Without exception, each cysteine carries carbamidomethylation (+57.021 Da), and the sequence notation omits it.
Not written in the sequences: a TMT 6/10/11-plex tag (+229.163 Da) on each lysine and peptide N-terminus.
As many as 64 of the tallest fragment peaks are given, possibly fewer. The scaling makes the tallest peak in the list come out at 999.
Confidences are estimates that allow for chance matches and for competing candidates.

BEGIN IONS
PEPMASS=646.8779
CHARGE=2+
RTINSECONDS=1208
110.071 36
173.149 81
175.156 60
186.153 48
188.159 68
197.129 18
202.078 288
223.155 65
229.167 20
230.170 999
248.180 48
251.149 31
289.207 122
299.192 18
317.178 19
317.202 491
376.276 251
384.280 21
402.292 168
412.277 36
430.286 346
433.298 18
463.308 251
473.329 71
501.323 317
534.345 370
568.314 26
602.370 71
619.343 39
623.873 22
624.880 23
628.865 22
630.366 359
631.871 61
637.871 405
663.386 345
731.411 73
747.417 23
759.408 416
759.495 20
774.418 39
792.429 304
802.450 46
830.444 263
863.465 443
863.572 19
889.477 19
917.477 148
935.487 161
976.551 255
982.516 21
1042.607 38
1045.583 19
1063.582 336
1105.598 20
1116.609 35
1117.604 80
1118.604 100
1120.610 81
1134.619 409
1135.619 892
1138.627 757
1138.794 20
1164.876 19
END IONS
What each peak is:
* 376.276 = y1+ +K
* 463.308 = y2+ +S
* 534.345 = y3+ +A
* 663.386 = y4+ +E
* 792.429 = y5+ +E
* 863.465 = y6+ +A
* 976.551 = y7+ +L
* 317.202 = b1+ +S
* 430.286 = b2+ +L
* 501.323 = b3+ +A
* 630.366 = b4+ +E
* 759.408 = b5+ +E
* 830.444 = b6+ +A
* 917.477 = b7+ +S
* 774.418 = y5-H2O+
* 412.277 = b2-H2O+
* 289.207 = a1+
* 402.292 = a2+
* 473.329 = a3+
* 602.370 = a4+
* 731.411 = a5+
* 802.450 = a6+
* 889.477 = a7+
* 637.871 = parent-H2O++
* 230.170 = whole tag
Possible peptides: {"SLAEEASK": "confident"}
Molecular formula: C50[13C]8H99N11[15N]2O19; Share of listed intensity explained: 62%; Cleavages seen: 7 of 7; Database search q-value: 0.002; Source protein: Coenzyme A biosynthesis bifunctional protein CoaBC (coaBC, A0AAD1DVV2); Location: 221-228; Neutral mass: 1291.741 Da; Order not fixed by the main ion series: none

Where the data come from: organism=Chryseobacterium sp. P567. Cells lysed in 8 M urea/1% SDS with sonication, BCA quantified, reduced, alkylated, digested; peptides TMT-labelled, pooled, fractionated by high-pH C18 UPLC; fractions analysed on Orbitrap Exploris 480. Experimental condition: strain: WX1; material: cells; time: 24 h; medium: doxycycline degradation medium. Digestion was done with trypsin. Instrument: Orbitrap Exploris 480, HCD.